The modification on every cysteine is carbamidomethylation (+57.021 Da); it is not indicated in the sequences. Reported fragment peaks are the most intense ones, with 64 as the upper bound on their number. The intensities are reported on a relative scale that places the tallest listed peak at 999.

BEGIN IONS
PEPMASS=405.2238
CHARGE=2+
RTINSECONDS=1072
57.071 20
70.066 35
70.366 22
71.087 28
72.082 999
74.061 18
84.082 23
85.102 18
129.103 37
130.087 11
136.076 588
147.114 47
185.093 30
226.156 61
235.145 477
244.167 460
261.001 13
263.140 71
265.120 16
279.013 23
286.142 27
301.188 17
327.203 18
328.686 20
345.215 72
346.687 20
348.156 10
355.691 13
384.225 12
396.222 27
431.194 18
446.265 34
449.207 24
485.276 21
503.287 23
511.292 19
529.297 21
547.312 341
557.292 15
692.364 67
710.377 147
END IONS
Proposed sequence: VYTTTPK (confident)
Calculated mass: 808.4331 Da; Mass error: -0.0 ppm; Share of listed intensity explained: 91%; Cleavages seen: 6 of 6; Measured neutral mass: 808.433 Da; Order taken from the database: none
Explained peaks: imm. V 72.082, imm. Y 136.076, a2 235.145, y2 244.167, y5 547.312, y6 710.377, y3 345.215, b2 263.140, y6-H2O 692.364, y2-H2O 226.156, y1 147.114, y1-H2O 129.103, imm. P 70.066, y4 446.265, prec-H2O++ 396.222, imm. K-NH3 84.082, y5-H2O 529.297, y6-H2O++ 346.687, imm. T 74.061, y3-H2O 327.203, internal YT 265.120, y6++ 355.691, y1-NH3 130.087

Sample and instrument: The peptides result from digestion with trypsin. Recorded on Q Exactive.